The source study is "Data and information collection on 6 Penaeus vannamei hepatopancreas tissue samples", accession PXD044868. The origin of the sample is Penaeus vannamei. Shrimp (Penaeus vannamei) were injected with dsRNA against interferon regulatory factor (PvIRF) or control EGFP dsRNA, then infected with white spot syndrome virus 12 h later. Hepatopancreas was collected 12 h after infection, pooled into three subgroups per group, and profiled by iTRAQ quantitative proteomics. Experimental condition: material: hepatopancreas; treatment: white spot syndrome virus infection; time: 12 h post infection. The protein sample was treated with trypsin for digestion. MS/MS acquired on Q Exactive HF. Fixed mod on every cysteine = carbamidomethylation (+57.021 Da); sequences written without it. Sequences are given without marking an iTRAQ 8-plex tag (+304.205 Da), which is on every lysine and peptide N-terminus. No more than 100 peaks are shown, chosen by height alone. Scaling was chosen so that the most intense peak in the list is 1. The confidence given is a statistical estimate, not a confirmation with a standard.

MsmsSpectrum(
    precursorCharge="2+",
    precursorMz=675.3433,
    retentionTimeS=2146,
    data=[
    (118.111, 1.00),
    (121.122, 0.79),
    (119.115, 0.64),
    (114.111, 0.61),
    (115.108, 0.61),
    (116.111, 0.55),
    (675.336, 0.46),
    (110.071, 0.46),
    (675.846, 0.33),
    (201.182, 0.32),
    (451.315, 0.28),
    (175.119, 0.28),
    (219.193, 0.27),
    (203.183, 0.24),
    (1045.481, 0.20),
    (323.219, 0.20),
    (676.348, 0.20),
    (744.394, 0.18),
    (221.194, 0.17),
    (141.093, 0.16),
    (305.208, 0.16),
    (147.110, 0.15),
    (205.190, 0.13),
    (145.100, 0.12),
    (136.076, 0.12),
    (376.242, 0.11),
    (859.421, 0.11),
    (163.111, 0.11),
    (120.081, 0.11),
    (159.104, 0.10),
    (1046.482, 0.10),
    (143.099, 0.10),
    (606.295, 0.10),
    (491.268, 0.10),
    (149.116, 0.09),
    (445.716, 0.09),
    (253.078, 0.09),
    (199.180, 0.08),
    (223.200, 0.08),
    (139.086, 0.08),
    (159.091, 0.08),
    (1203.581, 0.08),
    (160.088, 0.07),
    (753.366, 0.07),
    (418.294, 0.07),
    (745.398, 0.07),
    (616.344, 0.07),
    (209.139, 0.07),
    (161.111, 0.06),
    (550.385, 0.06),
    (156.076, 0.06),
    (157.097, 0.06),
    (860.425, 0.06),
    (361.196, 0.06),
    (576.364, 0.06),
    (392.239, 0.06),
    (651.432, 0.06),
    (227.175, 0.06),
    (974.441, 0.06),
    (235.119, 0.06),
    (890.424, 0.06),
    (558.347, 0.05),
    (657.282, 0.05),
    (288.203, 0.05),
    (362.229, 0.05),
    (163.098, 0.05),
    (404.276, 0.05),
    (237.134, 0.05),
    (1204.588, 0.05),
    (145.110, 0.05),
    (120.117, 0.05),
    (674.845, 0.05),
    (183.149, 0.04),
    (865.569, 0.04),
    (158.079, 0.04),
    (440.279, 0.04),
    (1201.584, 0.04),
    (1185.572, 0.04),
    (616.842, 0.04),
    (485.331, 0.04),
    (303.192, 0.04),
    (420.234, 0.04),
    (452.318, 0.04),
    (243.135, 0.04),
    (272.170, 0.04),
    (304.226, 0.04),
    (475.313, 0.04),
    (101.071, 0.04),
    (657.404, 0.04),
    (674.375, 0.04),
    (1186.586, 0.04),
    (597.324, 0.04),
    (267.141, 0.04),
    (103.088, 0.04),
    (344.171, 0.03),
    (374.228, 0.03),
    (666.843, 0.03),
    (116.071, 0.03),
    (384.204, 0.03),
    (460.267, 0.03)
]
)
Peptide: ADDFHVWR
ID confidence: almost certain, 99%
PTMs: only the fixed ones; Chemical formula: C55[13C]7H88N17[15N]O16; Precursor mass error: -8.2 ppm; Cleavages seen: 7 of 7; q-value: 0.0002; Precursor neutral mass: 1348.672 Da; Peptide ends: one end was not made by the enzyme; Residues whose order the peaks leave open: none
Peak labels: 110.071 imm H | 114.111 tag reporter | 115.108 tag reporter | 116.111 tag reporter | 118.111 tag reporter | 119.115 tag reporter | 120.117 tag reporter | 121.122 tag reporter | 159.091 imm W | 175.119 y1 | 344.171 y2-17 | 361.196 y2 | 376.242 b1 | 384.204 int. FHV | 445.716 b5(2+) | 460.267 y3 | 491.268 b2 | 597.324 y4 | 606.295 b3 | 666.843 precursor-17(2+) | 744.394 y5 | 745.398 y5 isotope | 753.366 b4 | 859.421 y6 | 860.425 y6 isotope | 890.424 b5 | 974.441 y7